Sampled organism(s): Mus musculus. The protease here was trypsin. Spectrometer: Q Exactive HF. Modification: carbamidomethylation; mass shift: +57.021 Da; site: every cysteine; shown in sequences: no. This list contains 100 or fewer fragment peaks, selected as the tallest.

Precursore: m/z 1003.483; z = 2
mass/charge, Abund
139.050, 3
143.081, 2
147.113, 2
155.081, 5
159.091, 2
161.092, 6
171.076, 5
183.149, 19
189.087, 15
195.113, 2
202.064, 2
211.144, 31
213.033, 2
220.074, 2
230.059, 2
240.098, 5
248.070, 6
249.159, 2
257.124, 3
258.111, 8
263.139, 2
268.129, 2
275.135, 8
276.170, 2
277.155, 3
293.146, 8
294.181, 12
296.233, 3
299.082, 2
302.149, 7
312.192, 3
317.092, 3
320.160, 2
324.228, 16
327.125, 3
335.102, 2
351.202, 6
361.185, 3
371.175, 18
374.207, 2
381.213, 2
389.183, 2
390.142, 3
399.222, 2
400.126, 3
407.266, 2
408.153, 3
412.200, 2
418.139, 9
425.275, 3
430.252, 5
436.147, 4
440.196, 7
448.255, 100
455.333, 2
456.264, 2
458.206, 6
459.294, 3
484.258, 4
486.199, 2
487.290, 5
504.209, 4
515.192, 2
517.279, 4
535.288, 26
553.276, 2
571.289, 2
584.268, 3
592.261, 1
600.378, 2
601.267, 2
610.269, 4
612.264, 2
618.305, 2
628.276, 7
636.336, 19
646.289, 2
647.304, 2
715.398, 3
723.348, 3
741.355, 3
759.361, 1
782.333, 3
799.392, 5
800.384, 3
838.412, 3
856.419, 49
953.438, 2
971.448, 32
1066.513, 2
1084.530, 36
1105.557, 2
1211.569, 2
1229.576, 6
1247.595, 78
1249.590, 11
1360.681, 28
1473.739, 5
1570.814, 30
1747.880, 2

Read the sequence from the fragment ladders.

Precursor at m/z 1003.483 and 2+, hence neutral mass 2004.951 Da.

The y series goes from the C-terminus, and its starting value is water plus a proton (19.018):
y1 147.113: +128.095 = K
y2 294.181: +147.068 = F
y3 351.202: +57.021 = G
y4 448.255: +97.053 = P
y5 535.288: +87.033 = S
y6 636.336: +101.048 = T
y7 799.392: +163.056 = Y
y8 856.419: +57.027 = G
y9 971.448: +115.029 = D
y10 1084.530: +113.082 = L/I
y11 1247.595: +163.065 = Y
y12 1360.681: +113.086 = L/I
y14 1570.814: +210.133 = a gap, perhaps L/I + P
Going from the last y ion to the whole peptide (MH+): 435.14 = a gap, not read here

b ions in order from the N-terminus, measured from a proton (1.007):
b2 189.087: +188.080 = a gap, perhaps G + M, or S + T
b4 436.147: +247.060 = a gap, perhaps C(+57.02) + S
b6 646.289: +210.142 = a gap, perhaps L/I + P

Combined: [188.080][247.060][210.142]LYLDGYTSPGFK. These steps give only the mass of each gap. Each L may be isoleucine.

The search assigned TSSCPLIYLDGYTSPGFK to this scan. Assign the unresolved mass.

The gap of 188.080 is TS, calculated 188.080.
The gap of 247.060 is SC[Carbamidomethyl], calculated 247.063.
The gap of 210.142 is PL, calculated 210.137.
Its calculated mass is 2004.950 Da, and the precursor gives 2004.951.

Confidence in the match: 0.99
Annotation:
- y(1)+, 147.113
- internal-PG, 155.081
- a(2)+, 161.092
- b(2)-H2O+, 171.076
- internal-PL-CO, 183.149
- b(2)+, 189.087
- internal-PL, 211.144
- internal-SC-CO, 220.074
- internal-SC-H2O, 230.059
- internal-SC, 248.070
- b(3)-H2O+, 258.111
- y(2)-H2O+, 276.170
- y(2)-NH3+, 277.155
- y(2)+, 294.181
- internal-PGF, 302.149
- internal-SSC-H2O, 317.092
- internal-PLI, 324.228
- internal-SSC, 335.102
- y(3)+, 351.202
- internal-CPL, 371.175
- internal-SPGF, 389.183
- a(4)+, 408.153
- b(4)-H2O+, 418.139
- b(4)+, 436.147
- y(4)+, 448.255
- internal-SCPL, 458.206
- internal-CPLI, 484.258
- internal-PLIY, 487.290
- b(5)-H2O+, 515.192
- y(5)-H2O+, 517.279
- y(5)+, 535.288
- internal-PLIYL, 600.378
- b(6)-H2O+, 628.276
- y(6)+, 636.336
- b(6)+, 646.289
- internal-PLIYLD, 715.398
- b(7)-H2O+, 741.355
- y(7)+, 799.392
- y(8)-H2O+, 838.412
- y(8)+, 856.419
- y(9)-H2O+, 953.438
- y(9)+, 971.448
- y(10)-H2O+, 1066.513
- y(10)+, 1084.530
- y(11)-H2O+, 1229.576
- y(11)+, 1247.595
- y(12)+, 1360.681
- y(14)+, 1570.814